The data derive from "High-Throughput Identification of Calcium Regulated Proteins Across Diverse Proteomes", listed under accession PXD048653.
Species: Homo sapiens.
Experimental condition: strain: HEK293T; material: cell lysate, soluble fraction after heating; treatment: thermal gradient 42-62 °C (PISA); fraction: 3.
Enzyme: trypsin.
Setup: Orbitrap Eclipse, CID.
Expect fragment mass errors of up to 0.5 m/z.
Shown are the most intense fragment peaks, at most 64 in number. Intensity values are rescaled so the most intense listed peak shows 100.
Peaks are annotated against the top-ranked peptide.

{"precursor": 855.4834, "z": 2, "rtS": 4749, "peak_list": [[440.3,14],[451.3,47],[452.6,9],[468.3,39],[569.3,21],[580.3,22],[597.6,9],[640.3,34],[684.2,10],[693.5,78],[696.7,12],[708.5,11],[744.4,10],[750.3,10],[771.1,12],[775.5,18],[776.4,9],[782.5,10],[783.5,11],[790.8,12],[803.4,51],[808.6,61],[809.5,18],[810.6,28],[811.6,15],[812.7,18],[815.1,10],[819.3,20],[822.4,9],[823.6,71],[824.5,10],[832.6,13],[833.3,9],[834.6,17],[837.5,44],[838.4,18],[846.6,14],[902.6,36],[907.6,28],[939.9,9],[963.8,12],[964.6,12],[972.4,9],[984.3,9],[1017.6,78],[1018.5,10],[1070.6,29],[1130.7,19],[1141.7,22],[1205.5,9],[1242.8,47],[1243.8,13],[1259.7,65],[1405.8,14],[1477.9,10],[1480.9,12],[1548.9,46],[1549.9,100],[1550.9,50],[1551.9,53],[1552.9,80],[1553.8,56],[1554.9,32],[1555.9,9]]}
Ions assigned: {"y1": 451.3, "y2": 580.3, "y3": 693.5, "y4": 808.6, "y5": 907.6, "y6": 1070.6, "y7": 1141.7, "y8": 1242.8, "b1": 468.3, "b2": 569.3, "b3": 640.3, "b4": 803.4, "b5": 902.6, "b6": 1017.6, "b7": 1130.7, "b8": 1259.7, "a1": 440.3, "a4": 775.5, "parent-H2O++": 846.6, "y4 M+1": 809.5, "b6 M+1": 1018.5, "y8 M+1": 1243.8}
Proposed sequence: [TMTpro]-YTAYVDLEK[TMTpro]
How sure: high
PTMs: a TMTpro tag on the N-terminus and a TMTpro tag on K9
Calculated mass: 1708.9533 Da
Mass error: -0.6 ppm
Explained intensity: 45%
Cleavages seen: 8 of 8
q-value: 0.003
Taxon: Homo sapiens
Precursor neutral mass: 1708.952 Da
Cleavage: one end was not made by the enzyme
Order not fixed by the main ion series: none